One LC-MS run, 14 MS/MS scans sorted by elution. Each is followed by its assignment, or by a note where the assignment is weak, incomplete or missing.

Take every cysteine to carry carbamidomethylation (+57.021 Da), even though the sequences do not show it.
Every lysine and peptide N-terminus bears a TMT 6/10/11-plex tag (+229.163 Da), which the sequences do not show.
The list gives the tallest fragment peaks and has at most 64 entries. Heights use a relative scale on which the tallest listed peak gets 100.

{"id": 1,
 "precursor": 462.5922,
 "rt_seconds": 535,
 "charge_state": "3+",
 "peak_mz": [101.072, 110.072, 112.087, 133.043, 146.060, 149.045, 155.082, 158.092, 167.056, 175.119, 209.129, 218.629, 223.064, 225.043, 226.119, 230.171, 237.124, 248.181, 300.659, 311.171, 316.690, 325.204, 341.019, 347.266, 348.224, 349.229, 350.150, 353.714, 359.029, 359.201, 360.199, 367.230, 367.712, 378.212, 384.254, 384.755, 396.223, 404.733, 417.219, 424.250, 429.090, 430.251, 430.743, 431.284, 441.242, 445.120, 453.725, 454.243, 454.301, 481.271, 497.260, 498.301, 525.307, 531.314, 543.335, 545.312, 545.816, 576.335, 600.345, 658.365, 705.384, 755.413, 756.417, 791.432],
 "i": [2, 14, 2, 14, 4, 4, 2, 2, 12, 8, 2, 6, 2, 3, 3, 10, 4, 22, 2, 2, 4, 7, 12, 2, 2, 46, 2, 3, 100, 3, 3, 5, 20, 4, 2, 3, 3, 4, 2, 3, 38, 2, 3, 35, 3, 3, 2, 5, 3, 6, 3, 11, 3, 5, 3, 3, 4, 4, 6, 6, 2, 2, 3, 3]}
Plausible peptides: no peptide assigned

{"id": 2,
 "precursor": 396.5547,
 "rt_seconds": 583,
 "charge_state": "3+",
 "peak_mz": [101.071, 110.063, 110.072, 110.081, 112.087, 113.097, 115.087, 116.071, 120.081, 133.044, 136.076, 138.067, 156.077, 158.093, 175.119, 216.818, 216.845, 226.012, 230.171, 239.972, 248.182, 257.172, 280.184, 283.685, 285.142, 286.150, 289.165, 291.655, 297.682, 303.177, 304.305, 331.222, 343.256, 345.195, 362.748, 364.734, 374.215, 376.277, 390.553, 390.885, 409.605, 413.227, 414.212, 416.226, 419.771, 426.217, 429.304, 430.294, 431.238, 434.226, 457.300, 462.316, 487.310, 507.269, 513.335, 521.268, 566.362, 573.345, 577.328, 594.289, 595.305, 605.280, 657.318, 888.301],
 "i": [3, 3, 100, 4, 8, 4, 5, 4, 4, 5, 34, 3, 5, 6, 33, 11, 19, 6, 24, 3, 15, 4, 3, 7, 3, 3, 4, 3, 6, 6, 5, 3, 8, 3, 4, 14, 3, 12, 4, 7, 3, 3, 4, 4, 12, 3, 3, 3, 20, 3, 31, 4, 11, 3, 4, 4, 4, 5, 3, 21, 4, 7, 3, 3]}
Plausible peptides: {"INHYQQR": "85%", "another sequence or form": "15%"}
Calculated monoisotopic mass: 1186.6410 Da | Error: +1.1 ppm
Fragment matches: immonium Q = 101.07, immonium H = 110.07, immonium R-17 = 112.09, immonium Y = 136.08, y1-17 = 158.09, y1 = 175.12, whole tag = 230.17, y2-17 = 286.15, b3-17^2+ = 289.17, b3^2+ = 297.68, y2 = 303.18, b1 = 343.26, p-18^3+ = 390.55, p-17^3+ = 390.89, y3-18 = 413.23, y3-17 = 414.21, a2 = 429.30, y3 = 431.24, b2 = 457.30, b6^2+ = 507.27, a3 = 566.36, b3-17 = 577.33, y4 = 594.29

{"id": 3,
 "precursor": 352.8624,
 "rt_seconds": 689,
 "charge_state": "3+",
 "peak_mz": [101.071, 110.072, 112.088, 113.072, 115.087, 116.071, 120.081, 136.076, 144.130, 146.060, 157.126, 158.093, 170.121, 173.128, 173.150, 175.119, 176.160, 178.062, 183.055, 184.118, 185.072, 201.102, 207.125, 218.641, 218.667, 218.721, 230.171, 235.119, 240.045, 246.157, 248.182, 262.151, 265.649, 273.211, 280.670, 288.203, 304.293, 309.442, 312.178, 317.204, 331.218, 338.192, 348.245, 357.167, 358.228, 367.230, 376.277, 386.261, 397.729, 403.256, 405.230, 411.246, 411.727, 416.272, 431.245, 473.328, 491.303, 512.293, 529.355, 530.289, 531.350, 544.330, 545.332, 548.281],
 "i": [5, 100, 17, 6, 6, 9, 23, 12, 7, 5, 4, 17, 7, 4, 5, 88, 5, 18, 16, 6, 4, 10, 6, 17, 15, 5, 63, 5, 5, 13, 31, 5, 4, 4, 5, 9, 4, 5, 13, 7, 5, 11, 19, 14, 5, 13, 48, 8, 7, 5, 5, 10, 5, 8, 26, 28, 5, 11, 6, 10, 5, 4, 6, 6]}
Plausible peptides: unknown

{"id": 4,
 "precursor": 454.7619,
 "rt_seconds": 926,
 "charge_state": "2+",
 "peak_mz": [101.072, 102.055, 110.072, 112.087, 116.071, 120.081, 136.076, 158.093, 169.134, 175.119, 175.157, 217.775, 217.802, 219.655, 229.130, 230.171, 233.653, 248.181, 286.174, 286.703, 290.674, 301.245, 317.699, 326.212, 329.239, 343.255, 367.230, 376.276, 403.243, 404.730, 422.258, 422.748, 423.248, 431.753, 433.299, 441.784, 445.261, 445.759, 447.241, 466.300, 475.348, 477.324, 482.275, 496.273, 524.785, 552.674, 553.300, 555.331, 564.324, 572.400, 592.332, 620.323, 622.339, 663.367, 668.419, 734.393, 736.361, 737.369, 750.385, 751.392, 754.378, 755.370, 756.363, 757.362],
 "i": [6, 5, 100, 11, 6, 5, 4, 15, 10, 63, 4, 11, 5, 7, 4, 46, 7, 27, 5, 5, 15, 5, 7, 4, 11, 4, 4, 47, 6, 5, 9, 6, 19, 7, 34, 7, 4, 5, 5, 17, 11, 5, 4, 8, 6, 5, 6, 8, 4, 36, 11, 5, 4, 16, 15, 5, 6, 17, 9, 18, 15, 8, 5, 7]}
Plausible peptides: {"TGGFAAR": "70%", "another sequence or form": "30%"}
Fragment matches: immonium R-17 = 112.09, immonium F = 120.08, y1-17 = 158.09, y1 = 175.12, y2-17 = 229.13, whole tag = 230.17, b3 = 445.26, p-18^2+ = 445.76, b4 = 592.33, b5 = 663.37

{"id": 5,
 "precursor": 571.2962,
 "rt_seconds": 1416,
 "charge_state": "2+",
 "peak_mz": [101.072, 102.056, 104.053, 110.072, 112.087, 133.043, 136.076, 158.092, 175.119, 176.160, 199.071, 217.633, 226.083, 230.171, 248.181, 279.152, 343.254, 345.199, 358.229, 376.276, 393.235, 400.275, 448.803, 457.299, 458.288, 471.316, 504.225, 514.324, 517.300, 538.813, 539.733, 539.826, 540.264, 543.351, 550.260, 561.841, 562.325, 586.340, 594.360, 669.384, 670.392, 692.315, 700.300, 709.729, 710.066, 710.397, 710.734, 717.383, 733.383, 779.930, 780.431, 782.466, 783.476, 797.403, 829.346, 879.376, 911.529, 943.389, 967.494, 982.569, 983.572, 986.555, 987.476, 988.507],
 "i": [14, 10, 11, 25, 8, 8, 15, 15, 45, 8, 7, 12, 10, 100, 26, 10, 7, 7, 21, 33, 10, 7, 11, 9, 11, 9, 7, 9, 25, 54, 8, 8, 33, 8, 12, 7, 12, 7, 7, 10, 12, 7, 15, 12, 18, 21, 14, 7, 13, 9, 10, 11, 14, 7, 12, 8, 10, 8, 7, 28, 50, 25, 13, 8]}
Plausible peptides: {"DAVSMYAR": "30%", "another sequence or form": "70%"}
Fragment matches: immonium M = 104.05, immonium R-17 = 112.09, immonium Y = 136.08, y1-17 = 158.09, y1 = 175.12, whole tag = 230.17, b1 = 345.20, y4 = 540.26, b5 = 733.38, y7 = 797.40, b7 = 967.49

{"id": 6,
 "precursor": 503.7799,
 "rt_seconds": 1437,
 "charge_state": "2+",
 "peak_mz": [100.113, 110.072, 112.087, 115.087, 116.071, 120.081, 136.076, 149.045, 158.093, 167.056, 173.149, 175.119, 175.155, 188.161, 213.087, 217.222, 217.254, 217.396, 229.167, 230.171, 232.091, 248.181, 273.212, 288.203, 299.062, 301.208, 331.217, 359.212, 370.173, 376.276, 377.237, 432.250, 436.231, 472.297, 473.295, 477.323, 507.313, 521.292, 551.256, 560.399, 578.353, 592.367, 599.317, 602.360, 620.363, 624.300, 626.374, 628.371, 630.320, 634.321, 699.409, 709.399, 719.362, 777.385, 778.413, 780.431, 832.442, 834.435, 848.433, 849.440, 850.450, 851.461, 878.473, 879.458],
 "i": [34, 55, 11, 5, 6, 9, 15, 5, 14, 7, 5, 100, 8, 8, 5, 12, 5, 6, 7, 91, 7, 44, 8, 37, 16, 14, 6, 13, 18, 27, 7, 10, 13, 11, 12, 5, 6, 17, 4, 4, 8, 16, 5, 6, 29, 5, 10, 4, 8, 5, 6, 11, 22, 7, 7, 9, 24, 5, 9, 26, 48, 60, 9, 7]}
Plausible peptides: {"FSGVPDR": "45%", "another sequence or form": "55%"}
Fragment matches: immonium R-17 = 112.09, immonium F = 120.08, y1-17 = 158.09, y1 = 175.12, whole tag = 230.17, y3-17 = 370.17, b1 = 377.24, b3 = 521.29, a4 = 592.37, b4 = 620.36, y6 = 630.32, b5-18 = 699.41, b6 = 832.44

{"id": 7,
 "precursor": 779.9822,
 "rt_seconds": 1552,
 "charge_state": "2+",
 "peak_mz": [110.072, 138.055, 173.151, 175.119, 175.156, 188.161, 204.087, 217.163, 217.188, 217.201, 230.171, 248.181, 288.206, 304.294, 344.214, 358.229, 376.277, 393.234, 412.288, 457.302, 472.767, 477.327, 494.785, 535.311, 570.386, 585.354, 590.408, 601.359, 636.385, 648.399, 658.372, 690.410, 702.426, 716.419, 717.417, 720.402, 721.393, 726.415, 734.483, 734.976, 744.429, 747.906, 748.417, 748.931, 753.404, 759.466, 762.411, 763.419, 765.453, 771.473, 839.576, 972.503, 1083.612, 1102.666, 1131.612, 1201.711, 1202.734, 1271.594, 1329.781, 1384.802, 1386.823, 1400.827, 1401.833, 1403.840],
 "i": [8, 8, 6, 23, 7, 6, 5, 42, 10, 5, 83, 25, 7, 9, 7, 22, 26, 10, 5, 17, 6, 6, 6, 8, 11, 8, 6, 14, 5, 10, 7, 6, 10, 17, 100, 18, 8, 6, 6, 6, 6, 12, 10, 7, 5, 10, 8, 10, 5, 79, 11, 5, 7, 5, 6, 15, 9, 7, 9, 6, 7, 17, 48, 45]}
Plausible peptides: {"QVLIRPCSK": "50%", "another sequence or form": "50%"}
Fragment matches: whole tag = 230.17, b1 = 358.23, y1 = 376.28, b2 = 457.30, b3 = 570.39, y8^2+ = 601.36, y4 = 720.40, p-17^2+ = 771.47, b5 = 839.58, y7 = 1102.67, y8 = 1201.71

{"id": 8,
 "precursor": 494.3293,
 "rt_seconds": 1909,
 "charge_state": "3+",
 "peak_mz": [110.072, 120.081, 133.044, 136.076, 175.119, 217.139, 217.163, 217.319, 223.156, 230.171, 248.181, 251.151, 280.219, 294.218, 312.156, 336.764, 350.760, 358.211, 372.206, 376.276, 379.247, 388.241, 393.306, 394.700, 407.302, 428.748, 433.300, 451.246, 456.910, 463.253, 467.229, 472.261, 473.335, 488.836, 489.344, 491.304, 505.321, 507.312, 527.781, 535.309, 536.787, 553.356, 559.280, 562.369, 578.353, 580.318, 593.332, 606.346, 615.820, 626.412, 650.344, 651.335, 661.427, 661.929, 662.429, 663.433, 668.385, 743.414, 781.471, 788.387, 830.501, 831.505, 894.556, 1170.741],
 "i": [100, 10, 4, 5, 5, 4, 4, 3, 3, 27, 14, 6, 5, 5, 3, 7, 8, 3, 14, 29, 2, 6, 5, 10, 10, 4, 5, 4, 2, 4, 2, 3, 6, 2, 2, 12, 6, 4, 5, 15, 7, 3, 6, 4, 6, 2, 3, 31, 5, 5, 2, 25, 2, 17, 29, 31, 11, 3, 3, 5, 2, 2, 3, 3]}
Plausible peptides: {"KLLPIPWR": "25%", "another sequence or form": "75%"}
Fragment matches: y1 = 175.12, whole tag = 230.17, b1^2+ = 294.22, b2^2+ = 350.76, b3^2+ = 407.30, y5 = 668.39, y6 = 781.47, y7 = 894.56
Probable second peptide in the scan: GTFAHLSELHCDK, 4+, precursor 494.01. Ions: y1 = 376.28, b2 = 388.24, y2 = 491.30, b3 = 535.31, b4 = 606.35, y3 = 651.34, y4 = 788.39

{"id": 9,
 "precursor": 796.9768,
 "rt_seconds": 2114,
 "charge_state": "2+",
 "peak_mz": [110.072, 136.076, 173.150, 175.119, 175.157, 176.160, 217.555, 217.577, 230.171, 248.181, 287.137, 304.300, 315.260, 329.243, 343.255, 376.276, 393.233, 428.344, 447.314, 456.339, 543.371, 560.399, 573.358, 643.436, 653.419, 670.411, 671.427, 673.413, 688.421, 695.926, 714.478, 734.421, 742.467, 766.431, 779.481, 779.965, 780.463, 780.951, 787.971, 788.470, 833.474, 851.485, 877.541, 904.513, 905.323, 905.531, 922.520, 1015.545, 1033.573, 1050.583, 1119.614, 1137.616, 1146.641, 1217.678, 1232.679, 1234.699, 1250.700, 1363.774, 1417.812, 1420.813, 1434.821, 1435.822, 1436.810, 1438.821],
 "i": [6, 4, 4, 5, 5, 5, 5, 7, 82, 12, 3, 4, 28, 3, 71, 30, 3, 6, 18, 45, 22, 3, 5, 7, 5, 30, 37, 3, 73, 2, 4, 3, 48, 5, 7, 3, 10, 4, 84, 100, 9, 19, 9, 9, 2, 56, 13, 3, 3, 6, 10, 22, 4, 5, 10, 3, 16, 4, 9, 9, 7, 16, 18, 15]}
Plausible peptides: unassigned

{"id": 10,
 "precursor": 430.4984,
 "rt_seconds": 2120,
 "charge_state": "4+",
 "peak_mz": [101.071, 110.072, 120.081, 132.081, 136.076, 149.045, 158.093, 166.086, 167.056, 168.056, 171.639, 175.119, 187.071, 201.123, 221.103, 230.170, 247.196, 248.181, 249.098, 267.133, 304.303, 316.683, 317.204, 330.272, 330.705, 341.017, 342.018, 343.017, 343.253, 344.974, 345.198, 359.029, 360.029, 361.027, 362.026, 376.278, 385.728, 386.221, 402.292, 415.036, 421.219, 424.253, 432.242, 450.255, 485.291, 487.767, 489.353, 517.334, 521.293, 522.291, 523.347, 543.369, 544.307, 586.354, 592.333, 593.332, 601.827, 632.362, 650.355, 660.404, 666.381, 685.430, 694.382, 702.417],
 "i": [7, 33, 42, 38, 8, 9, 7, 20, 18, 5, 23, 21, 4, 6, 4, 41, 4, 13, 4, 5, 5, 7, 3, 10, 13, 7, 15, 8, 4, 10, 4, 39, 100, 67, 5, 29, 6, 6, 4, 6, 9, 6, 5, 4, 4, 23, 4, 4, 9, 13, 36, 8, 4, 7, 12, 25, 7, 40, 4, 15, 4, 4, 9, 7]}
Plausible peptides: unassigned

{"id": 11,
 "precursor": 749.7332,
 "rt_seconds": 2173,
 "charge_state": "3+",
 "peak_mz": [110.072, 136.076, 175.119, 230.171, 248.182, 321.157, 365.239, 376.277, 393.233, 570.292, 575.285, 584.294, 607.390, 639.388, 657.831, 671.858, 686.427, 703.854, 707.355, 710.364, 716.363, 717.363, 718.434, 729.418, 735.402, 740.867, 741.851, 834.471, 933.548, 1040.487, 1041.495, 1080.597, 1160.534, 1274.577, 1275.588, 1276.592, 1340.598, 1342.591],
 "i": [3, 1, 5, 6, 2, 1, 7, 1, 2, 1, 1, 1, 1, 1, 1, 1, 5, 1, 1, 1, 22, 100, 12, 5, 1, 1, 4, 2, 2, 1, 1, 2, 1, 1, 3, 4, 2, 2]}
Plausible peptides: {"QYHDGLSHFVVTTVSATR": "90%"}
Calculated monoisotopic mass: 2246.1647 Da | Error: +5.8 ppm
Fragment matches: immonium H = 110.07, immonium Y = 136.08, y1 = 175.12, whole tag = 230.17, b8-18^2+ = 575.29, b8^2+ = 584.29, b9^2+ = 657.83, b10^2+ = 707.36, y7 = 735.40, y8 = 834.47, y9 = 933.55, y10 = 1080.60

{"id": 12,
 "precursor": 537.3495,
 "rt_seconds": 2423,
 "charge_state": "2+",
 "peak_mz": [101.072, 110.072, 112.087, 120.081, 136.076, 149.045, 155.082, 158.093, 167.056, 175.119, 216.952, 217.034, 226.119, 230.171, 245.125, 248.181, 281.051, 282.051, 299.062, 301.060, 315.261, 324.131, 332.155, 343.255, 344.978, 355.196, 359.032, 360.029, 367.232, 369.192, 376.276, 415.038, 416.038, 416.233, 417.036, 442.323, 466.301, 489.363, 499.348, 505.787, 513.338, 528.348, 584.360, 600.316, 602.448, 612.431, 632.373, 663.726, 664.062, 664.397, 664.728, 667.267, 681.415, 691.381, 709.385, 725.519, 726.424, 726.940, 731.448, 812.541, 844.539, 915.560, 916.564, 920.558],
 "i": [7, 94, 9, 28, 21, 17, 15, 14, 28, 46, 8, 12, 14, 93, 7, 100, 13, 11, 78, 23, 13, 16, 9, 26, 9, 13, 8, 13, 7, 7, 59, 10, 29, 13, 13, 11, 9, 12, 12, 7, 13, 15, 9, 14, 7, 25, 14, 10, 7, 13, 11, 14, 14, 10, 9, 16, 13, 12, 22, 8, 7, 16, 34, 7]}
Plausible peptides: {"LVGIISSR": "85%", "another sequence or form": "15%"}
Calculated monoisotopic mass: 1072.6807 Da | Error: +3.5 ppm
Fragment matches: immonium R-17 = 112.09, y1-17 = 158.09, y1 = 175.12, whole tag = 230.17, y2-17 = 245.13, a1 = 315.26, y3-17 = 332.16, b1 = 343.26, b2 = 442.32, b3 = 499.35, p-18^2+ = 528.35, b4 = 612.43, y6 = 632.37, b5 = 725.52, y7 = 731.45, b6 = 812.54

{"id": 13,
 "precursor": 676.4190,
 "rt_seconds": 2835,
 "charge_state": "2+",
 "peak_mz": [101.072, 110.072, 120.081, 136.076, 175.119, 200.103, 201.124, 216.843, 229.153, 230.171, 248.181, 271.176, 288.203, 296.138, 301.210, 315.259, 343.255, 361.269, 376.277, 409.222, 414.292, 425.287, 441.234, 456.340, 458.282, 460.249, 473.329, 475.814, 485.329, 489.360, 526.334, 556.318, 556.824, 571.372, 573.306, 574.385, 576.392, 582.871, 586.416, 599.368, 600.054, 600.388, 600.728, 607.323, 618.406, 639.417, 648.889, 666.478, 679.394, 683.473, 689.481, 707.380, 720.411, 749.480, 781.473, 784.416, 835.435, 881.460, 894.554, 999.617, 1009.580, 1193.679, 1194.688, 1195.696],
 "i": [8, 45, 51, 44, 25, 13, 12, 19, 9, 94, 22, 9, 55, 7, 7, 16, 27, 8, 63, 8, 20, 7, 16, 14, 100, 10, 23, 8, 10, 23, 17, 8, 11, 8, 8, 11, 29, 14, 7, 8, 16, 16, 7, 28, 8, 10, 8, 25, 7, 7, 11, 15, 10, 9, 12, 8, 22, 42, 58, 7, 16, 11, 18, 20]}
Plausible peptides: none found

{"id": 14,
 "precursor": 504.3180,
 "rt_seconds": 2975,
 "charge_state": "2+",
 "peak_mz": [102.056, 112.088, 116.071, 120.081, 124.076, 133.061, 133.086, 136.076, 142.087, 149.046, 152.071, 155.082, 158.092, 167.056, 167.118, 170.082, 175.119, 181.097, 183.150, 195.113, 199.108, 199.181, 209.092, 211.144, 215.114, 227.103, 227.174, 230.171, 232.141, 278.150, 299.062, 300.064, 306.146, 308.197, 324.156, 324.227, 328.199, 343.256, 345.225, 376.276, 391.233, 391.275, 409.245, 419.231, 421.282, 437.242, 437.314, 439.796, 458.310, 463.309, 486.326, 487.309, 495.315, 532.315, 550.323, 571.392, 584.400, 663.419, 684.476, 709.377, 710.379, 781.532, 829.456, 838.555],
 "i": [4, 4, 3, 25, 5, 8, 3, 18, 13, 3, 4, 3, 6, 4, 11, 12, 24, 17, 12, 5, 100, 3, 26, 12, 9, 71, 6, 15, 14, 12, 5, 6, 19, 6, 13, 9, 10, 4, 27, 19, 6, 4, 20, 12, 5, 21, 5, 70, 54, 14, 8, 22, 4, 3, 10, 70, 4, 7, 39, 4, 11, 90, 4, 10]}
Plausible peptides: unassigned

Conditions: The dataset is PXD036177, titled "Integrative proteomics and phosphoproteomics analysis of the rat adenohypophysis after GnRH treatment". Species sampled: Rattus norvegicus. The sample: material: adenohypophysis; multiplexed conditions: negative control and GnRH (gonadorelin) treated. Enzymatic digestion was performed using trypsin. Run on Q Exactive HF, fragmented with HCD.